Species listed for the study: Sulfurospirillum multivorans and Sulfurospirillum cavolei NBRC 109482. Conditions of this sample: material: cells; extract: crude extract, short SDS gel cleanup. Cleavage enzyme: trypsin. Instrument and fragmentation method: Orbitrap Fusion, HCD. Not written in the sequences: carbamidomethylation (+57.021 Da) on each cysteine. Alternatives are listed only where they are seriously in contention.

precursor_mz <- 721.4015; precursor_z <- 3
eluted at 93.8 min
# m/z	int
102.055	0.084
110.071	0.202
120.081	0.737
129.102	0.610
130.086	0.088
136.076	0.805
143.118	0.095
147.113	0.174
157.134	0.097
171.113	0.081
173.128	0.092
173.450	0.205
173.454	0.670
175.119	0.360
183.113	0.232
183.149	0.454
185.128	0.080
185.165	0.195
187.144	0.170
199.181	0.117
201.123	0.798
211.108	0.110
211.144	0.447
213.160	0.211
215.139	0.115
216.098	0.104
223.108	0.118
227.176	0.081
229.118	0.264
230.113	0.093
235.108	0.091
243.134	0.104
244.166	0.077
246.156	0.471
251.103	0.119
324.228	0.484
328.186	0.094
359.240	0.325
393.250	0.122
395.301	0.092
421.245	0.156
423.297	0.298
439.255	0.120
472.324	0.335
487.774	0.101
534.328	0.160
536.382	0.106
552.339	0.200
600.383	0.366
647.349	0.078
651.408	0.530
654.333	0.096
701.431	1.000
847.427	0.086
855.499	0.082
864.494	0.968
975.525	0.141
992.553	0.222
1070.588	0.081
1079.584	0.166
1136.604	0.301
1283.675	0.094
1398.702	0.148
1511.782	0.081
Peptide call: EVPILVLDFGSQYTQLIAR (confidence 70%) or EVPLLVLDFGSQYTQLIAR (confidence 30%)
Ions assigned, assuming the first:
102.055: a1
120.081: imm F
136.076: imm Y
157.134: int IA-CO
175.119: y1
183.149: int PI-CO
185.128: int IA
185.165: int LV-CO
199.181: int IL-CO
201.123: a2
211.108: b2-H2O
211.144: int PI
213.160: int LV
216.098: int SQ
227.176: int IL
229.118: b2
230.113: int TQ
246.156: y2
324.228: int PIL
328.186: int VLD
359.240: y3
421.245: b4-H2O
423.297: int VPIL
439.255: b4
472.324: y4
487.774: y8-H2O²⁺
534.328: b5-H2O
536.382: int PILVL
552.339: b5
600.383: y5
651.408: b6
701.431: y6
864.494: y7
975.525: y8-NH3
992.553: y8
1079.584: y9
1136.604: y10
1283.675: y11
1398.702: y12
1511.782: y13